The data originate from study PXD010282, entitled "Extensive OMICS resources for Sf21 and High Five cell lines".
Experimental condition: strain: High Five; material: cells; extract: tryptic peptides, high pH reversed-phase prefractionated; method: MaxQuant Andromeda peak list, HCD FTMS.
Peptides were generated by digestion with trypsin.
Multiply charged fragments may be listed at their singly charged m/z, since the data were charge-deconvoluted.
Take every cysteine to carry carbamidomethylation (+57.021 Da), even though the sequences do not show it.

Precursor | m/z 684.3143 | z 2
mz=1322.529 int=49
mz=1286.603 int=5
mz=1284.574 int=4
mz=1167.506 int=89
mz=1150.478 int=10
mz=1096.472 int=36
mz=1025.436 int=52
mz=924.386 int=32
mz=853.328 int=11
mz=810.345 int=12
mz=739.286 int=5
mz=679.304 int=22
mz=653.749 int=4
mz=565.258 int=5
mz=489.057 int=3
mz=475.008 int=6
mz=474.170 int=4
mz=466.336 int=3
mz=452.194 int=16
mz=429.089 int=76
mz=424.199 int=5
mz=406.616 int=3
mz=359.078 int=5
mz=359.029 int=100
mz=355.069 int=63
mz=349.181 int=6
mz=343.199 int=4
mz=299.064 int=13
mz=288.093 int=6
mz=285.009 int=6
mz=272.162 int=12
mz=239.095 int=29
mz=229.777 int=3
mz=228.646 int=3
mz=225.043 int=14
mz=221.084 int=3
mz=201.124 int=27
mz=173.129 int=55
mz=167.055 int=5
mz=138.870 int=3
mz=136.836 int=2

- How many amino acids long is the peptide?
  Length: 13 residues.

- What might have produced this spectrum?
  TVAATNMNSESSR, very high

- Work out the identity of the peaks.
  173.129 (a2), 201.124 (b2), 272.162 (b3), 343.199 (b4), 349.181 (y3), 565.258 (y5), 679.304 (y6), 810.345 (y7), 924.386 (y8), 1025.436 (y9), 1096.472 (y10), 1150.478 (y11-NH3), 1167.506 (y11)

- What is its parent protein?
  Kinesin-like protein KIF13A isoform X1 (LOC118282029, A0A9R0DWN1, Spodoptera frugiperda), residues 209 to 221; number of other genes with the same peptide: 2.